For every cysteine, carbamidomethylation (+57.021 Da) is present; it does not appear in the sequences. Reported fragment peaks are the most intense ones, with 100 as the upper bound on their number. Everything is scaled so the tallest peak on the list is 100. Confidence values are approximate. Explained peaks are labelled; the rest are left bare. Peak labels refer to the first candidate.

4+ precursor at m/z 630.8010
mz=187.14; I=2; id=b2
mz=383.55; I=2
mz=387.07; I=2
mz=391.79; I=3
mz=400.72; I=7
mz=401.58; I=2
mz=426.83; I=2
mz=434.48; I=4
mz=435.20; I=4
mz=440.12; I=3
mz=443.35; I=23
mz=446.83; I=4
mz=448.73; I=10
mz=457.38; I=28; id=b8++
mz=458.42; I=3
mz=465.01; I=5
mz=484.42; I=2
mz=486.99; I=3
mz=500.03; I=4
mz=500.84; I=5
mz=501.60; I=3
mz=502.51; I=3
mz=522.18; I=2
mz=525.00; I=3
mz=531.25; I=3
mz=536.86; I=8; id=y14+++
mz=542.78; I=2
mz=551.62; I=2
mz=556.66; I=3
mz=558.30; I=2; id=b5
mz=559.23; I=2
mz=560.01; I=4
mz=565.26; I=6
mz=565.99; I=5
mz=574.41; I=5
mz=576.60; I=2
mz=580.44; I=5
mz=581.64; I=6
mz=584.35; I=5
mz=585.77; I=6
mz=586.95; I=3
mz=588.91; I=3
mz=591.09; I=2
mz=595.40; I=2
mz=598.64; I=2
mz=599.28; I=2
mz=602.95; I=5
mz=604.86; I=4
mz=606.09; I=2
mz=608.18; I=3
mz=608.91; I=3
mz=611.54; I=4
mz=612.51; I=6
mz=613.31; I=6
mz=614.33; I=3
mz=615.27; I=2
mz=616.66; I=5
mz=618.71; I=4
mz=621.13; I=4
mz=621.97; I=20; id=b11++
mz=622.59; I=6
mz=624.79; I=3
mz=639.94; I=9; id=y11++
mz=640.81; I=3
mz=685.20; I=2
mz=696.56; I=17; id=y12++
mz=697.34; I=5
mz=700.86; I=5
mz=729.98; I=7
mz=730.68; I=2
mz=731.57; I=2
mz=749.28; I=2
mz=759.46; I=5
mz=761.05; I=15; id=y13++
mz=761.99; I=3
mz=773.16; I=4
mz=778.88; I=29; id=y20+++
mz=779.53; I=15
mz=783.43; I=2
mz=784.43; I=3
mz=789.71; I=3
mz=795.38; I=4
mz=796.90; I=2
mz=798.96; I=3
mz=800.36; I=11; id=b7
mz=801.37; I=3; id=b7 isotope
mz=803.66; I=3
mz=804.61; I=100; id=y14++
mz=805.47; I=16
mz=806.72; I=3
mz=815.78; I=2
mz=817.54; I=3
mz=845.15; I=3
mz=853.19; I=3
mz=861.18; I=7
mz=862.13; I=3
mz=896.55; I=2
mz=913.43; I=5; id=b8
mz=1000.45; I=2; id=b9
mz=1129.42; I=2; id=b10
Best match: ADFSHNQISEICDLSAYHALTK
Posterior probability: 99%
Runners-up: none close
Calculated monoisotopic mass: 2519.1751 Da; Intensity explained: 42%; Backbone bonds with an ion: 7 of 21; Residues whose order the peaks leave open: A1-D2, F3-H5, N6-Q7, C12-K22

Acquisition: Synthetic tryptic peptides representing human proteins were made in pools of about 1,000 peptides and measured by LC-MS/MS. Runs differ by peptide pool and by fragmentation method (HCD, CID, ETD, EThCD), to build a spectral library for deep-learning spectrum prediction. Sample conditions: run type: standard; material: synthetic tryptic peptide pool. Instrument = Orbitrap Fusion ETD; fragmentation = CID. Fragment masses are of low resolution, good to about 0.5 m/z. Sample: chemically synthesised peptides.